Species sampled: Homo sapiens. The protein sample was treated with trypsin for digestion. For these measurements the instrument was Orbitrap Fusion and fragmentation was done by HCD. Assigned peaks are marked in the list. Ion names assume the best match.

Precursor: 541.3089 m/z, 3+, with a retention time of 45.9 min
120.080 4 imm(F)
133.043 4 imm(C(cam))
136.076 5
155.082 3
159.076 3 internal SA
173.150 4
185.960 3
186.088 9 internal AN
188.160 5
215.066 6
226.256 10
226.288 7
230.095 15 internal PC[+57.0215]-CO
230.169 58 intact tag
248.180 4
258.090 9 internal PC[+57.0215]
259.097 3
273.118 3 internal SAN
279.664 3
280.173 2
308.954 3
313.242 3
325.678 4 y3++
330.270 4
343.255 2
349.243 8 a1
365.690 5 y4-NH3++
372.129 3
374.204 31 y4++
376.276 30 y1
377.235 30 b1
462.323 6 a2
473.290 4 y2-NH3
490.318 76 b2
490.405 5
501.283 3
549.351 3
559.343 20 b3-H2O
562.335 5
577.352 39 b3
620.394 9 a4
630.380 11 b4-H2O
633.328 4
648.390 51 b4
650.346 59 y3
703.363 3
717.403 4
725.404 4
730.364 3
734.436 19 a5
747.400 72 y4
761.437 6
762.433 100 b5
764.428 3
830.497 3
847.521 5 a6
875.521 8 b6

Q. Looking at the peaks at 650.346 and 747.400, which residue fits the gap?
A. The match is proline (P): gap 97.054, residue mass 97.053.

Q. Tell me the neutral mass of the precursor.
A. The calculation (m/z − 1.00728) × 3 returns 1620.905 Da.

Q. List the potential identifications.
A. [+229.1629]-FISANLPC[+57.0215]NK[+229.1629]
Estimated probability: 99%

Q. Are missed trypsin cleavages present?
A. Zero missed sites.

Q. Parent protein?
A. Receptor-type tyrosine-protein phosphatase S (PTPRS, Q13332), residues 1697 to 1706; it is shared, with other genes numbering 2.